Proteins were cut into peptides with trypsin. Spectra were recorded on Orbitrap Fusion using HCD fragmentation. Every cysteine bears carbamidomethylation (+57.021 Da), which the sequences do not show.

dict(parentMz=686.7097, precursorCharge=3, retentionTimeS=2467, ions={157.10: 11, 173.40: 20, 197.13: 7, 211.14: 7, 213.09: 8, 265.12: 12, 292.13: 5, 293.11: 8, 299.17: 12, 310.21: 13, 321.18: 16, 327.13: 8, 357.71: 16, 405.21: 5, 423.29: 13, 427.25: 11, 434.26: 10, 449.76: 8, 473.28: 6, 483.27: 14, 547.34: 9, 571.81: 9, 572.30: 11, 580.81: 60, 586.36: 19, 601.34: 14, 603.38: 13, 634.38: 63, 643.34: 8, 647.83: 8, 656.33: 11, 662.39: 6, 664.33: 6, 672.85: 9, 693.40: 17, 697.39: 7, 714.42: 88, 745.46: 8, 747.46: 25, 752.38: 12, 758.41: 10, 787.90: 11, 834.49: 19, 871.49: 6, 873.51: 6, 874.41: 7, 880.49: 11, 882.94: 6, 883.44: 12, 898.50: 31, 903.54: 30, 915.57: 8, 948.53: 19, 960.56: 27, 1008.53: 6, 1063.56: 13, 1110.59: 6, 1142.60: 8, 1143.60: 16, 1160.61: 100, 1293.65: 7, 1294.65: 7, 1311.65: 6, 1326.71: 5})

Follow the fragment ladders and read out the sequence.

The precursor appears at m/z 686.7097 with charge 3+; its neutral mass is 2057.107 Da.

y series, reading in from the C-terminus, initial value water plus a proton (19.018):
y 321.18: +302.16 = unidentified residues
y 434.26: +113.08 = L/I
y 547.34: +113.08 = L/I
y 634.38: +87.04 = S
y 747.46: +113.08 = L/I
y 834.49: +87.03 = S
y 948.53: +114.04 = N
y 1063.56: +115.03 = D
y 1160.61: +97.05 = P
MH+ minus the last y ion: 897.50 = unidentified residues

Beginning at a proton (1.007), read the b ions from the N-terminus:
b2 211.14: +210.13 = a gap that fits L/I + P (order open)
b3 310.21: +99.07 = V
b4 423.29: +113.08 = L/I
b5 586.36: +163.07 = Y
b6 714.42: +128.06 = Q
b8 898.50: +184.08 = a gap that fits P + S (order open)
b10 1110.59: +212.09 = a gap that fits D + P (order open)
b12 1311.65: +201.06 = a gap that fits N + S (order open)

The steps fix <210.13>VLYQ<184.08>PDNSLSLL<302.16>, where a mass stands for residues that they leave open. Read L as L or I.

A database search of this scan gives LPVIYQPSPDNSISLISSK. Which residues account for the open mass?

210.13: LP, 210.137 by calculation
184.08: PS, 184.085 by calculation
302.16: SSK, 302.159 by calculation
Peptide mass: 2057.104 Da (calculated).

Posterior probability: 0.90
Other contenders: PLVIYQPSPDNSISLISSK - 0.05
Peaks accounted for (best match): 321.18 y3 | 434.26 y4 | 547.34 y5 | 634.38 y6 | 747.46 y7 | 834.49 y8 | 948.53 y9 | 1063.56 y10 | 1160.61 y11 | 580.81 y11++ | 672.85 y13++ | 211.14 b2 | 310.21 b3 | 423.29 b4 | 586.36 b5 | 714.42 b6 | 898.50 b8 | 1110.59 b10 | 1311.65 b12 | 1142.60 y11-H2O | 1143.60 y11-NH3 | 571.81 y11-H2O++ | 572.30 y11-NH3++ | 664.33 y13-NH3++ | 697.39 b6-NH3 | 880.49 b8-H2O | 1293.65 b12-H2O | 197.13 int PV | 213.09 int PD | 292.13 int YQ | 327.13 int PDN | 405.21 int IYQ | 473.28 int PVIY | 601.34 int PVIYQ | 1294.65 b12-H2O 13C